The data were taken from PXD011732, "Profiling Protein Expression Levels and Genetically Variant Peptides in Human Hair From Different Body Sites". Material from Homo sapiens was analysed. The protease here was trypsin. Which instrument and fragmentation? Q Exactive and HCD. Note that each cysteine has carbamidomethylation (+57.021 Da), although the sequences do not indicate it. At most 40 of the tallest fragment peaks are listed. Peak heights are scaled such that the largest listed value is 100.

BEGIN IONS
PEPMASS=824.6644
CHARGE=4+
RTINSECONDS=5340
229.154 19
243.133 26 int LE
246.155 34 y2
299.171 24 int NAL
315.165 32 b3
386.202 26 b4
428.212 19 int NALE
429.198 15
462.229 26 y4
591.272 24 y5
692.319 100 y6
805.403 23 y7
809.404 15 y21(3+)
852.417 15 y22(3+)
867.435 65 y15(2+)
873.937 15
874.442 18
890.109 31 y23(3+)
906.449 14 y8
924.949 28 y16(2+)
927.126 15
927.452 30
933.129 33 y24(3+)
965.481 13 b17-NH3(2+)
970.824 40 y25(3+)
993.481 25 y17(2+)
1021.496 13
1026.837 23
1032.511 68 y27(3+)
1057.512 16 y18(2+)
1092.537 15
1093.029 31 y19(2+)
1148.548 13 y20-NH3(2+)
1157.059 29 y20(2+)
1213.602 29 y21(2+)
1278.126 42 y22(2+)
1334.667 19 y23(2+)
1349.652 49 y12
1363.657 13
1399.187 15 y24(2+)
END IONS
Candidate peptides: {"TVNALEIELQAQHN(+0.98)LRDSLENTLTESEAR": "80%", "TVNALEIELQAQHNLRDSLEN(+0.98)TLTESEAR": "20%"}
Localization is not certain.
Observed mass: 3294.628 Da